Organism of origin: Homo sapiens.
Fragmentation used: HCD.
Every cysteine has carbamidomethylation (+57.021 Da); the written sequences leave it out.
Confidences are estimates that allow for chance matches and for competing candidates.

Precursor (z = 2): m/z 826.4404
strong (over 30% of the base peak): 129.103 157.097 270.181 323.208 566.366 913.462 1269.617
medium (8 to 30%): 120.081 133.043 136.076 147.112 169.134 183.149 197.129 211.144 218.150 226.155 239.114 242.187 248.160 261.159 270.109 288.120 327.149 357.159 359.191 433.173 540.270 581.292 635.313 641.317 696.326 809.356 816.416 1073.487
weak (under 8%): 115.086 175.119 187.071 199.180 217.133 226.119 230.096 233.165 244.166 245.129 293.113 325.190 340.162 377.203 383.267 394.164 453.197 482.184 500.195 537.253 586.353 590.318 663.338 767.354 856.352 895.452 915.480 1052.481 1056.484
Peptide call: [+43.0058]-LLLPVCPPEEKDAK (99%)
Elemental formula: C73H122N18O23S | Theoretical neutral mass: 1650.8651 Da | Precursor mass error: +0.7 ppm
What each peak is: 129.103 (a1), 133.043 (Imm-C(cam)), 147.112 (y1), 157.097 (b1), 169.134 (int. PV-CO), 183.149 (int. LP-CO), 187.071 (int. DA), 197.129 (int. PV), 211.144 (int. LP), 218.150 (y2), 242.187 (a2), 270.181 (b2), 357.159 (int. PVC), 383.267 (b3), 453.197 (int. PPEE), 537.253 (y9^2), 581.292 (int. PPEEK), 590.318 (y5), 635.313 (y11^2), 696.326 (int. PPEEKD), 816.416 (y7), 895.452 (y8-H2O), 913.462 (y8), 1056.484 (y9-NH3), 1073.487 (y9), 1269.617 (y11)